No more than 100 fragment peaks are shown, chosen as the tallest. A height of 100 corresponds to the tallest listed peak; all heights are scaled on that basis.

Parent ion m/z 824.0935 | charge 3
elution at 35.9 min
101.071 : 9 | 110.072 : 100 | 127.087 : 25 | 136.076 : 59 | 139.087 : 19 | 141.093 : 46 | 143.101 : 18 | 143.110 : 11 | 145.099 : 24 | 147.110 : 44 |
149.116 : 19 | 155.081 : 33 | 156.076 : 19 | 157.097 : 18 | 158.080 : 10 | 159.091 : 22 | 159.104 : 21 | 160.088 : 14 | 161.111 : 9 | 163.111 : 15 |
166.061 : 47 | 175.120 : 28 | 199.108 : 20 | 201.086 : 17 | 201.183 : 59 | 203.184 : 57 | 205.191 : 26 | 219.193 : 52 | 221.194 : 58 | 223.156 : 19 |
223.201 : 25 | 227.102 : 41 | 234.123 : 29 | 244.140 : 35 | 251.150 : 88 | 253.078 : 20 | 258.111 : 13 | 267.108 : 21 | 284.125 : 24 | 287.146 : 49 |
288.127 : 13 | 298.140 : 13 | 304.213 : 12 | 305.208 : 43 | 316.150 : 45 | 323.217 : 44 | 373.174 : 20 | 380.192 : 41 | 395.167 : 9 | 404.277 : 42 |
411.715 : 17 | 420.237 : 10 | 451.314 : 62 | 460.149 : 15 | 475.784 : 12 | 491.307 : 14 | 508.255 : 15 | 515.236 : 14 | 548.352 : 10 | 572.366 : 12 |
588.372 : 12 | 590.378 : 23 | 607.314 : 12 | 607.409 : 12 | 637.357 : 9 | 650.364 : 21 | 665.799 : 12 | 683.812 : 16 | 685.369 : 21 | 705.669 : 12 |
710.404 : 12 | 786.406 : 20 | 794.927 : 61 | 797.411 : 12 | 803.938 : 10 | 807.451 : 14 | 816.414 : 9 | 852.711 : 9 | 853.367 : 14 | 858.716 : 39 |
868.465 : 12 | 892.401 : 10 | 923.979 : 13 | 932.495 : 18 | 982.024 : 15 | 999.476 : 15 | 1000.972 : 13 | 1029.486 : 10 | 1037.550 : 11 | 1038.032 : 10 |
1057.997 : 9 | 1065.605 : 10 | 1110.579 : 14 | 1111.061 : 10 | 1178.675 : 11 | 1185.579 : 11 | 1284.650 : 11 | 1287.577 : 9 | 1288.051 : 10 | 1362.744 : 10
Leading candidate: IHEQVQENNSIIDDLDRK[iTRAQ8plex] 99%
Modified residues: an iTRAQ 8-plex tag on K18
Chemical formula: C97[13C]7H172N31[15N]O37
Explained intensity: 25%
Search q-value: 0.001
Order not fixed by the main ion series: N8-I11, D14-D16
Annotated peaks: imm(H) = 110.072 | b2 = 251.150 | y1 = 451.314 | y11-H2O^2+ = 794.927 | b3 = 380.192 | y17^3+ = 786.406 | a2 = 223.156 | y13^2+ = 932.495 | b4 = 508.255 | y14^2+ = 982.024 | y16^2+ = 1110.579 | y13-NH3^2+ = 923.979 | y5^2+ = 475.784 | y2 = 607.409 | y2^2+ = 304.213 | b5 = 607.314 | y12^2+ = 868.465 | y7 = 1178.675 | y15-NH3^2+ = 1037.550 | y11^2+ = 803.938 | y6 = 1065.605 | int. HEQ = 395.167 | imm(Q) = 101.071

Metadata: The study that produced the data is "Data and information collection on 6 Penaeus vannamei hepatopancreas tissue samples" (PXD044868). The biological source of the sample is Penaeus vannamei. The peptides come from proteins digested with trypsin. Acquisition instrument: Q Exactive HF.